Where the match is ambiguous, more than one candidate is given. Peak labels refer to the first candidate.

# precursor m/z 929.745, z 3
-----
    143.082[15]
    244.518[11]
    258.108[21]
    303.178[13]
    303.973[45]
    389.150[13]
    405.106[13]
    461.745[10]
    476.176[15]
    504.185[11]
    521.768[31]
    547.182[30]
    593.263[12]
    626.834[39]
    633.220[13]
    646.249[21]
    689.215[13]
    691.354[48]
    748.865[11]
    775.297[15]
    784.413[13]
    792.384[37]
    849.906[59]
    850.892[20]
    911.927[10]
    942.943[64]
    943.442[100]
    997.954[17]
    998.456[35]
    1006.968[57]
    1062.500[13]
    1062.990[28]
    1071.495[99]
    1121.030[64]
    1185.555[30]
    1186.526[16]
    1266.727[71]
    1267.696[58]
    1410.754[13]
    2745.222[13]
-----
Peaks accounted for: b2 143.082, b3 258.108, y2 303.178, internal C[Carbamidomethyl]EV 389.150, internal DC[Carbamidomethyl]E 405.106, y8^2 521.768, b5 547.182, y10^2 626.834, b6 646.249, y11^2 691.354, y12^2 748.865, b7 775.297, y13^2 792.384, y14^2 849.906, y15^2 942.943, y15^2 13C 943.442, y16-H2O^2 997.954, y16-NH3^2 998.456, y16^2 1006.968, y17-H2O^2 1062.500, y17-NH3^2 1062.990, y17^2 1071.495, y18^2 1121.030, y19^2 1185.555
Interpretation: AADC[Carbamidomethyl]EVEQWDSDEPIPREDLEQR (confidence 99%)
Mods: carbamidomethylation on C4
Monoisotopic mass: 2786.2090 Da
Matched intensity: 72%
Bond coverage: 14 of 22
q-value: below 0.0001
Measured neutral mass: 2786.213 Da
Residues the ladder does not order: P14-I15, P16-E21, Q22-R23

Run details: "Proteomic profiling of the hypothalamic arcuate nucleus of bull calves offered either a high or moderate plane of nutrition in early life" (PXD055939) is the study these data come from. The origin of the sample is Bos taurus. Recorded for this sample: material: hypothalamic arcuate nucleus. The protease here was trypsin. Spectra from Q Exactive HF, fragmentation method HCD.